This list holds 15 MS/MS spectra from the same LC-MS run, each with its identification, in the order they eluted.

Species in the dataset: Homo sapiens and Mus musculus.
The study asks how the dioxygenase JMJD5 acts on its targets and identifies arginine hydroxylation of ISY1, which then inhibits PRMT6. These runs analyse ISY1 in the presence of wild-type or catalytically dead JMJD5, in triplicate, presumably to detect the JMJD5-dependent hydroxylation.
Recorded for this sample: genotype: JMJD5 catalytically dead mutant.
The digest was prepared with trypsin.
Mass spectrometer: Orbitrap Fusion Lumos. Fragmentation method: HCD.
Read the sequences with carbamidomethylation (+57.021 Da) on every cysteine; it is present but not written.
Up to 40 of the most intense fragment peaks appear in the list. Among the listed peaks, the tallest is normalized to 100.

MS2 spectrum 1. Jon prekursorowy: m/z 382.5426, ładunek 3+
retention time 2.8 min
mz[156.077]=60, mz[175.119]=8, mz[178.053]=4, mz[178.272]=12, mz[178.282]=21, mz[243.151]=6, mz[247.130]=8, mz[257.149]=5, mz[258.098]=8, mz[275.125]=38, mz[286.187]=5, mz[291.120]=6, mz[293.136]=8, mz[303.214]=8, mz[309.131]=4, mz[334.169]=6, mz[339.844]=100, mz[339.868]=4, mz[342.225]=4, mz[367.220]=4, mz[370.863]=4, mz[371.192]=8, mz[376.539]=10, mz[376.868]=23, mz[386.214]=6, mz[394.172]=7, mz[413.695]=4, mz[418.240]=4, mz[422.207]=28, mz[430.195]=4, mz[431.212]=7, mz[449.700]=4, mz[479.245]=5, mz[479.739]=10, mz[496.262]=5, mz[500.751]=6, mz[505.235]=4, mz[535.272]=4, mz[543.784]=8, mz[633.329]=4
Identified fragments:
303.214,y(2) +RK
418.240,y(3) +D
633.329,y(5) +SQ
257.149,b(4)(2+)
422.207,b(7)(2+) +SQD
286.187,y(2)-17
367.220,b(3)-17
496.262,b(4)-17
413.695,b(7)-17(2+)
376.539,precursor-18(3+)
376.868,precursor-17(3+)
Hits:
  RARESQDRK (confidence 90%)
PTMs: none
Neutral mass: 1144.606 Da

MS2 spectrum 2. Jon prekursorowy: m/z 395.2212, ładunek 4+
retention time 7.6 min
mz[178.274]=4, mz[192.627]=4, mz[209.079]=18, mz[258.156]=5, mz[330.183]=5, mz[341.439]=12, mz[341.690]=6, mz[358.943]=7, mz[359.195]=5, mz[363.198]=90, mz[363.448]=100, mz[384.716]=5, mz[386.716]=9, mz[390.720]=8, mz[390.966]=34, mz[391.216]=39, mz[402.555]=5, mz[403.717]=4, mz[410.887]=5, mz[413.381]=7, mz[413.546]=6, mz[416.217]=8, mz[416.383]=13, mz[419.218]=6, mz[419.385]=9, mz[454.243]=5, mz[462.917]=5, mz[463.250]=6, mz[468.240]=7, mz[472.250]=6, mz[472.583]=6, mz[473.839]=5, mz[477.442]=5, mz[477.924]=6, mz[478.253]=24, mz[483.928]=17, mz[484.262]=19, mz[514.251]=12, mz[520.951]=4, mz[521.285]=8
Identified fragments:
192.627,b(3)(2+) +ARR
330.183,b(6)(2+) +STS
403.717,b(7)(2+) +F
468.240,b(8)(2+) +E
477.924,b(12)(3+)
390.720,precursor-18(4+)
390.966,precursor-17(4+)
391.216,precursor-17(4+) iso1
Hits:
  ARRSTSFERRPSK (confidence 90%)
PTMs: none
Neutral mass: 1576.856 Da

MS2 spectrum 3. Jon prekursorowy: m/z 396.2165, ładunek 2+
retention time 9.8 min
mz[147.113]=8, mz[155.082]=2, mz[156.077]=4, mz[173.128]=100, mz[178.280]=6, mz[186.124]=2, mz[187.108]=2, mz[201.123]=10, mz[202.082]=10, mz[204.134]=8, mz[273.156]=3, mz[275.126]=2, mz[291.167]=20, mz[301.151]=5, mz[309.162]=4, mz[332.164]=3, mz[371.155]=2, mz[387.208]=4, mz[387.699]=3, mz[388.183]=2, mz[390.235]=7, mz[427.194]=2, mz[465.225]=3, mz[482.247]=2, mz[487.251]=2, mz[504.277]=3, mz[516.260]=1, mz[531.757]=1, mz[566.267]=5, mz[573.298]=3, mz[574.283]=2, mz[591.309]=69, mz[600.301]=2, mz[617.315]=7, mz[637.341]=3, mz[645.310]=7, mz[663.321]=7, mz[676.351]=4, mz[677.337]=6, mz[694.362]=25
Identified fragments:
147.113,y(1) +K
204.134,y(2) +G
291.167,y(3) +S
390.235,y(4) +V
504.277,y(5) +N
591.309,y(6) +S
201.123,b(2) +SI
186.124,y(2)-18
187.108,y(2)-17
273.156,y(3)-18
487.251,y(5)-17
573.298,y(6)-18
574.283,y(6)-17
173.128,a(2)
387.208,precursor-18(2+)
387.699,precursor-17(2+)
202.082,int(SN)
301.151,int(SNV)
388.183,int(SNVS)
Hits:
  SISNVSGK (confidence 99%)
PTMs: none
Neutral mass: 790.418 Da

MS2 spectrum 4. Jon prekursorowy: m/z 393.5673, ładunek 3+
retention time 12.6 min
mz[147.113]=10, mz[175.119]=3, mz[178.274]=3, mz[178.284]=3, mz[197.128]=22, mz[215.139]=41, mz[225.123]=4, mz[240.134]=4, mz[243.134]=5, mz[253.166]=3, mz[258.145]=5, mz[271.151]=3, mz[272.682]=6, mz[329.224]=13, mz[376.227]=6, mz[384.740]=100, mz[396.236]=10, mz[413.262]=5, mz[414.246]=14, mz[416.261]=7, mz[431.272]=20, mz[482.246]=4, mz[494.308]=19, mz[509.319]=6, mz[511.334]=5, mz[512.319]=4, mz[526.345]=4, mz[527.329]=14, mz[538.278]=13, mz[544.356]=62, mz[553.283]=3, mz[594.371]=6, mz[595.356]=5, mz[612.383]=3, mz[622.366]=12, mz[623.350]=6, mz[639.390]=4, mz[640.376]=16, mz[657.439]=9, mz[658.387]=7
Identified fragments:
175.119,y(1) +R
271.151,b(2) +RN
482.246,b(4) +PN
553.283,b(5) +A
413.262,y(3)-17
Hits:
  RNPNAPVVRR (confidence 90%)
PTMs: none
Neutral mass: 1177.680 Da

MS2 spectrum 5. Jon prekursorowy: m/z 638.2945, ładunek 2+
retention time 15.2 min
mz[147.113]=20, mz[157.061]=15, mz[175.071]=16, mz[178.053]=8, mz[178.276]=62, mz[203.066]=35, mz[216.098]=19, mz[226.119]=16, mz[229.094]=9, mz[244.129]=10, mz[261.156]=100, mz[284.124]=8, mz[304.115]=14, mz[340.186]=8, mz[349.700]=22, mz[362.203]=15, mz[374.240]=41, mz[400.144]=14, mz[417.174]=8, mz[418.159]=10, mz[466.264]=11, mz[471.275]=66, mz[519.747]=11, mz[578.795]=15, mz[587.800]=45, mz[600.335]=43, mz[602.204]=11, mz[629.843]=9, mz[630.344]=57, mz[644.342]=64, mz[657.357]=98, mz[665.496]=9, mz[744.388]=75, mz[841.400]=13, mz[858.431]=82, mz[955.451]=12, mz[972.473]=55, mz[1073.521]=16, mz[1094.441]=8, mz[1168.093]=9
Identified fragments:
147.113,y(1) +K
261.156,y(2) +N
374.240,y(3) +I
600.335,y(5) +PE
657.357,y(6) +G
744.388,y(7) +S
858.431,y(8) +N
972.473,y(9) +N
1073.521,y(10) +T
203.066,b(2) +SD
304.115,b(3) +T
418.159,b(4) +N
244.129,y(2)-17
841.400,y(8)-17
955.451,y(9)-17
400.144,b(4)-18
602.204,b(6)-17
175.071,a(2)
216.098,int(TN)
229.094,int(NN)
284.124,int(GPE)
340.186,int(PEI)
417.174,int(TNNS)
Hits:
  SDTNNSGPEINK (confidence 99%)
PTMs: none
Neutral mass: 1274.574 Da

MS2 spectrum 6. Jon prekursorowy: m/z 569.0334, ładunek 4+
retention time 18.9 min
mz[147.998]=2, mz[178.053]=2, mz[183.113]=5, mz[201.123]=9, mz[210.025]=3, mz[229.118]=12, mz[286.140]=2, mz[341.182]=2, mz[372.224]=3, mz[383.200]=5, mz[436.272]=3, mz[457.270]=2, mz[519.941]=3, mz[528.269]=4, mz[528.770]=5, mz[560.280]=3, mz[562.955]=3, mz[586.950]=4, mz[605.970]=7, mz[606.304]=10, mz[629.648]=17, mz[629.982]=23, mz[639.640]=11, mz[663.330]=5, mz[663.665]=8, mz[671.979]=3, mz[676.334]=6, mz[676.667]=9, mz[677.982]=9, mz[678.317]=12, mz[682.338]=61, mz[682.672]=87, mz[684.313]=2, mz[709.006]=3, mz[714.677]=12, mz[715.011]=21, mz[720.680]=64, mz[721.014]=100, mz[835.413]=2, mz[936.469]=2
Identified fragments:
457.270,y(8)(2+)
519.941,y(13)(3+)
562.955,y(14)(3+) +E
605.970,y(15)(3+) +E
629.648,y(16)(3+) +A
663.330,y(17)(3+) +T
682.338,y(18)(3+) +G
720.680,y(19)(3+) +D
229.118,b(2) +ID
286.140,b(3) +G
835.413,y(14)-17(2+)
201.123,a(2)
606.304,y(15)(3+) iso1
629.982,y(16)(3+) iso1
663.665,y(17)(3+) iso1
682.672,y(18)(3+) iso1
721.014,y(19)(3+) iso1
Hits:
  IDGTAEETEEREQATPRGRK (confidence 90%)
PTMs: none
Neutral mass: 2272.104 Da

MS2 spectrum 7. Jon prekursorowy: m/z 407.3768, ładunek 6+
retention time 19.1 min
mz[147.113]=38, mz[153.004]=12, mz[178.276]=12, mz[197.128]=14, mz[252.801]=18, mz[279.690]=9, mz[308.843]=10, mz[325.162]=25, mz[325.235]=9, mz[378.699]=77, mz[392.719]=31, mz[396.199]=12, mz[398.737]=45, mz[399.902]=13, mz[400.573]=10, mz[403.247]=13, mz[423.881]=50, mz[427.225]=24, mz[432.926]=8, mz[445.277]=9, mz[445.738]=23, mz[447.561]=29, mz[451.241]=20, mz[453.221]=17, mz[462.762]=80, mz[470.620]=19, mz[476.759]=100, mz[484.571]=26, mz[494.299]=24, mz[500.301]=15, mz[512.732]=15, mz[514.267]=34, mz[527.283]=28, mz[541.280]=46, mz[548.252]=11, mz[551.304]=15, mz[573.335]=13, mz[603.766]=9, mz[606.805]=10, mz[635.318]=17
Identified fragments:
147.113,y(1) +K
445.738,y(9)(2+)
514.267,y(10)(2+) +H
606.805,y(12)(2+) +GQ
635.318,y(13)(2+) +G
423.881,y(13)(3+)
447.561,y(14)(3+) +A
325.162,b(3)-18
396.199,b(4)-18
453.221,b(5)-18
378.699,b(7)-18(2+)
427.225,b(8)-18(2+)
476.759,b(9)-18(2+)
541.280,b(10)-18(2+)
197.128,int(PV)
500.301,int(FRPV)
Hits:
  EGRAGFRPVEAGGQHGGRSGETVK (confidence 90%)
PTMs: none
Neutral mass: 2438.217 Da

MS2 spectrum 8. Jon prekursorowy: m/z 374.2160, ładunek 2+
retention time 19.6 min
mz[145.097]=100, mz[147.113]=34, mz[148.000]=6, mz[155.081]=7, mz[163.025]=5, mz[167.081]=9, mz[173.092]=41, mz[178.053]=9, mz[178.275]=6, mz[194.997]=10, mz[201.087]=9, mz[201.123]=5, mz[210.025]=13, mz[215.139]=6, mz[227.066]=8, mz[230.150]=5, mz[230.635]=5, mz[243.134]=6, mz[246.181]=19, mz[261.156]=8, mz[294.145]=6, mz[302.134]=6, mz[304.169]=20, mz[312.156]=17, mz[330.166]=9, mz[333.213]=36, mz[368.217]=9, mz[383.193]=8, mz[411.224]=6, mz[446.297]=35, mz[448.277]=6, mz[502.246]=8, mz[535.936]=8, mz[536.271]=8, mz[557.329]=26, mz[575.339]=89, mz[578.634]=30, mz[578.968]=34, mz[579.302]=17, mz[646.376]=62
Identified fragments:
147.113,y(1) +K
246.181,y(2) +V
333.213,y(3) +S
446.297,y(4) +L
575.339,y(5) +E
646.376,y(6) +A
173.092,b(2) +TA
302.134,b(3) +E
502.246,b(5) +LS
215.139,y(4)-17(2+)
557.329,y(5)-18
155.081,b(2)-18
145.097,a(2)
201.087,int(AE)
201.123,int(LS)
243.134,int(EL)
312.156,int(ELS-18)
330.166,int(ELS)
Hits:
  TAELSVK (confidence 99%)
PTMs: none
Neutral mass: 746.417 Da

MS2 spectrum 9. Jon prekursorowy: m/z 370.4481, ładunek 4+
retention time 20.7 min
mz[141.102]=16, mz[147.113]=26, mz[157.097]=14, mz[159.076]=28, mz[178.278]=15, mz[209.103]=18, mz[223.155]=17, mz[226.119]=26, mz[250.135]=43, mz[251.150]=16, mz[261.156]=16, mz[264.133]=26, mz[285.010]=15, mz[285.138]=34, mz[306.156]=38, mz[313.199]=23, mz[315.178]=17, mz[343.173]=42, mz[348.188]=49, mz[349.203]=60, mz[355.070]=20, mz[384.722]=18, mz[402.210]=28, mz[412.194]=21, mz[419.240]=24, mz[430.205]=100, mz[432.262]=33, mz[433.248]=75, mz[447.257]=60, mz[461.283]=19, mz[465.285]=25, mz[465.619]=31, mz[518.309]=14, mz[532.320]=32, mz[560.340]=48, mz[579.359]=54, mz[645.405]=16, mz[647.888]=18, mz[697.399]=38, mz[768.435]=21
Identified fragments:
147.113,y(1) +K
261.156,y(2) +N
348.188,y(3) +S
447.257,y(4) +V
560.340,y(5) +I
697.399,y(6) +H
349.203,y(6)(2+)
768.435,y(7) +A
384.722,y(7)(2+)
433.248,y(8)(2+) +P
343.173,b(3) +DAR
430.205,b(4) +S
264.133,b(5)(2+) +P
412.194,b(4)-18
159.076,a(2)
315.178,a(3)
402.210,a(4)
209.103,int(AH)
223.155,int(HI-28)
251.150,int(HI)
306.156,int(PAH)
419.240,int(PAHI)
518.309,int(PAHIV)
Hits:
  DARSPSPAHIVSNK (confidence 99%)
PTMs: none
Neutral mass: 1477.763 Da

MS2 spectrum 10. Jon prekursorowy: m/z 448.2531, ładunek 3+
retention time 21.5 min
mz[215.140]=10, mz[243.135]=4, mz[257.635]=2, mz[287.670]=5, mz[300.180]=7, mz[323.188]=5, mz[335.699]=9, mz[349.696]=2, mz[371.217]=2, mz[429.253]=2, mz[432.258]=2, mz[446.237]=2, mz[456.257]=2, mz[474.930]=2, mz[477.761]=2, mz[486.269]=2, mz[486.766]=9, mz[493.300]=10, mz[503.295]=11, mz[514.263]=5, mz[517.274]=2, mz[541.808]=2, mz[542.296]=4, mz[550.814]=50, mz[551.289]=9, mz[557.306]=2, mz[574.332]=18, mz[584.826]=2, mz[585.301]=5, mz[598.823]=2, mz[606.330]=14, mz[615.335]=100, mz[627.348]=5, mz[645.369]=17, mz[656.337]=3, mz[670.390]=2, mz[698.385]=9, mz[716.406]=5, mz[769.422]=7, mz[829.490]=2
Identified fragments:
432.258,y(3) +REK
503.295,y(4) +A
574.332,y(5) +A
287.670,y(5)(2+)
645.369,y(6) +A
323.188,y(6)(2+)
716.406,y(7) +A
829.490,y(8) +L
493.300,y(9)(2+) +R
550.814,y(10)(2+) +D
615.335,y(11)(2+) +E
243.135,b(2) +LE
514.263,b(4) +DR
257.635,b(4)(2+)
627.348,b(5) +L
698.385,b(6) +A
349.696,b(6)(2+)
769.422,b(7) +A
598.823,b(11)(2+)
486.269,y(4)-17
557.306,y(5)-17
541.808,y(10)-18(2+)
542.296,y(10)-17(2+)
606.330,y(11)-18(2+)
215.140,a(2)
670.390,a(6)
456.257,int(DRLA)
Hits:
  LEDRLAAAAREK (confidence 99%)
PTMs: none
Neutral mass: 1341.737 Da

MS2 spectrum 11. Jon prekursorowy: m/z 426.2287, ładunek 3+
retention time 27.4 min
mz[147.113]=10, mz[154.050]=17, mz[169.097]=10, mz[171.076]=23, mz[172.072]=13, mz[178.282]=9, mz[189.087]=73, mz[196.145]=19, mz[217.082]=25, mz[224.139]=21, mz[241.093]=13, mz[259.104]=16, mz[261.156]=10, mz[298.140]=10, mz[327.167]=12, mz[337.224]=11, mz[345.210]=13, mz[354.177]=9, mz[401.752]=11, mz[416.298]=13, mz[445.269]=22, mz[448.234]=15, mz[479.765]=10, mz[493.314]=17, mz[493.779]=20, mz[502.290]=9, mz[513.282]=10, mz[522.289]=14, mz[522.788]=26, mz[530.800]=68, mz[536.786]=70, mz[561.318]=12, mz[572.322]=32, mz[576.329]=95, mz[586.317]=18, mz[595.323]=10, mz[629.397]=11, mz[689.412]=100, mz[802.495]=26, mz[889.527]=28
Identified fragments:
147.113,y(1) +K
416.298,y(3) +LR
576.329,y(4) +C
689.412,y(5) +I
345.210,y(5)(2+)
802.495,y(6) +L
401.752,y(6)(2+)
889.527,y(7) +S
445.269,y(7)(2+)
502.290,y(8)(2+) +N
530.800,y(9)(2+) +G
595.323,y(10)(2+) +E
217.082,b(2) +SE
493.779,y(8)-17(2+)
522.289,y(9)-17(2+)
586.317,y(10)-18(2+)
189.087,a(2)
172.072,int(GN)
241.093,int(GNS-18)
259.104,int(GNS)
Hits:
  SEGNSLICLRK (confidence 99%)
PTMs: only the fixed ones
Neutral mass: 1275.664 Da

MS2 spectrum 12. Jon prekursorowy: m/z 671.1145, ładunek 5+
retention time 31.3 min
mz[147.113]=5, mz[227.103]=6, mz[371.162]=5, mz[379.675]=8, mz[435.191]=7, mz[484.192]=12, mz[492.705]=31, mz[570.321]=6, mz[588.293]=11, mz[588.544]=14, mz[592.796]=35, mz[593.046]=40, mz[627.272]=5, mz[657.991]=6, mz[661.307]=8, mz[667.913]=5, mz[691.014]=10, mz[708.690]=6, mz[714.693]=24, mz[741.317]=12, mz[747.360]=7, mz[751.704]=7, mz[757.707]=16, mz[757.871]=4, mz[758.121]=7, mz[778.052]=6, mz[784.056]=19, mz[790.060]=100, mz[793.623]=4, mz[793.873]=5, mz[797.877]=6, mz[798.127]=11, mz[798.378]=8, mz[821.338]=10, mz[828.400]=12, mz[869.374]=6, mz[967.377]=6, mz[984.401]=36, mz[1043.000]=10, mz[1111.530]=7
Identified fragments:
147.113,y(1) +K
570.321,y(9)(2+)
657.991,y(16)(3+)
691.014,y(17)(3+) +V
714.693,y(18)(3+) +A
757.707,y(19)(3+) +E
790.060,y(20)(3+) +P
828.400,y(21)(3+) +D
627.272,b(4)
741.317,b(5) +N
371.162,b(5)(2+)
869.374,b(6) +Q
435.191,b(6)(2+)
984.401,b(7) +D
492.705,b(7)(2+)
967.377,b(7)-17
484.192,b(7)-17(2+)
227.103,int(PE)
Hits:
  YCRFNQDPEAVDEDRSTEPDRLQVFHK (confidence 90%)
PTMs: only the fixed ones
Neutral mass: 3350.536 Da

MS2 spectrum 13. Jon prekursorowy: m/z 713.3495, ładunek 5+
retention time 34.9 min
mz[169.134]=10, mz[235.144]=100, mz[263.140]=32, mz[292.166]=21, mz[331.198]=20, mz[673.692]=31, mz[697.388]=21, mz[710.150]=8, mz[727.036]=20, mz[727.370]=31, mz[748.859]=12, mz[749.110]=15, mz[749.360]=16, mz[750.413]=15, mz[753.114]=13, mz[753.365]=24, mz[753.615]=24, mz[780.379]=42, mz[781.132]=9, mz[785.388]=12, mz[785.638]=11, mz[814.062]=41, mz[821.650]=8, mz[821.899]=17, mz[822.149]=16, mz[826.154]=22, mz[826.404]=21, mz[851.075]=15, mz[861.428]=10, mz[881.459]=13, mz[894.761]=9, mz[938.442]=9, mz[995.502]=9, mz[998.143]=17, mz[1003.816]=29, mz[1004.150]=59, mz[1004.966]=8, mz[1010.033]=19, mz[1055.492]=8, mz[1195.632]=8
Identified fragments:
331.198,y(3) +PSK
1010.033,y(16)(2+)
673.692,y(16)(3+)
727.036,y(17)(3+) +C
780.379,y(18)(3+) +C
814.062,y(19)(3+) +T
894.761,y(21)(3+) +NQ
938.442,y(22)(3+) +M
1003.816,y(24)(3+) +PV
263.140,b(2) +YV
750.413,b(6)
881.459,b(7) +M
995.502,b(8) +N
235.144,a(2)
292.166,int(YK)
727.370,y(17)(3+) iso1
1004.150,y(24)(3+) iso1
Hits:
  YVYKPVMNQTCCPQYTIRCRPLQFQPSK (confidence 90%)
PTMs: only the fixed ones
Neutral mass: 3561.711 Da

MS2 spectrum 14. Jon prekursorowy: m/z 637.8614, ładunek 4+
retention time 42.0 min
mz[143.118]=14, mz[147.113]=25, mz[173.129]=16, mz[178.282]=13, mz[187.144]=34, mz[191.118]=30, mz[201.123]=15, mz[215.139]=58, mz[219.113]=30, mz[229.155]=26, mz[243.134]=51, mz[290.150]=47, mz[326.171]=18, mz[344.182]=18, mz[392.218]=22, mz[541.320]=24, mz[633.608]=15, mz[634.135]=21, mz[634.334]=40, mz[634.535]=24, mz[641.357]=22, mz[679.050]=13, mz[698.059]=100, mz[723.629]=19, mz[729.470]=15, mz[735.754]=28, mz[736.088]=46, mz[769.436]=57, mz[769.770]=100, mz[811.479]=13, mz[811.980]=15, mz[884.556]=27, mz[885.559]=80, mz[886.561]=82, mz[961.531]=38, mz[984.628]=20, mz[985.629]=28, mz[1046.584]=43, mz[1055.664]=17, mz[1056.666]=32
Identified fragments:
147.113,y(1) +K
811.479,y(14)(2+)
541.320,y(14)(3+)
961.531,y(17)(2+) +NAD
641.357,y(17)(3+)
679.050,y(18)(3+) +I
1046.584,y(19)(2+) +G
698.059,y(19)(3+)
735.754,y(20)(3+) +L
769.436,y(21)(3+) +T
243.134,b(2) +LE
344.182,b(3) +T
326.171,b(3)-18
215.139,a(2)
633.608,precursor-17(4+)
736.088,y(20)(3+) iso1
769.770,y(21)(3+) iso1
811.980,y(14)(2+) iso1
Hits:
  LETLGINADIRGISSDQLHRVLK (confidence 90%)
PTMs: none
Neutral mass: 2547.416 Da

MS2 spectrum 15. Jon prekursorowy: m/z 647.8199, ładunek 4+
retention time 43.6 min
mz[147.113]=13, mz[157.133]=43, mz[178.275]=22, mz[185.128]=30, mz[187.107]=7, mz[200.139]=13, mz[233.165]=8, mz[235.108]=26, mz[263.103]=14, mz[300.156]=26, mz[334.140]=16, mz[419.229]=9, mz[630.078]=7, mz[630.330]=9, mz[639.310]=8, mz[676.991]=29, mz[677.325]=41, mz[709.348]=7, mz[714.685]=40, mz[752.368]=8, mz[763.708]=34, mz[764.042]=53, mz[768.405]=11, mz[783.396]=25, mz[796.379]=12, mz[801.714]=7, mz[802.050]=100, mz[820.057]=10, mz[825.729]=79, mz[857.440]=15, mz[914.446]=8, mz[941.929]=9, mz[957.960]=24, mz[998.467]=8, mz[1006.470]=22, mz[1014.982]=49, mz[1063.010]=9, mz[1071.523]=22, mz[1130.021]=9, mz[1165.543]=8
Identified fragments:
147.113,y(1) +K
783.396,y(13)(2+)
914.446,y(15)(2+) +FD
957.960,y(16)(2+) +S
1014.982,y(17)(2+) +N
676.991,y(17)(3+)
1071.523,y(18)(2+) +L
714.685,y(18)(3+)
763.708,y(19)(3+) +F
802.050,y(20)(3+) +D
825.729,y(21)(3+) +A
185.128,b(2) +IA
300.156,b(3) +D
1063.010,y(18)-17(2+)
157.133,a(2)
235.108,int(SF)
263.103,int(DF)
334.140,int(ADF)
677.325,y(17)(3+) iso1
764.042,y(19)(3+) iso1
Hits:
  IADFLNSFDMSCRSRLATLNEK (confidence 90%)
PTMs: only the fixed ones
Neutral mass: 2587.250 Da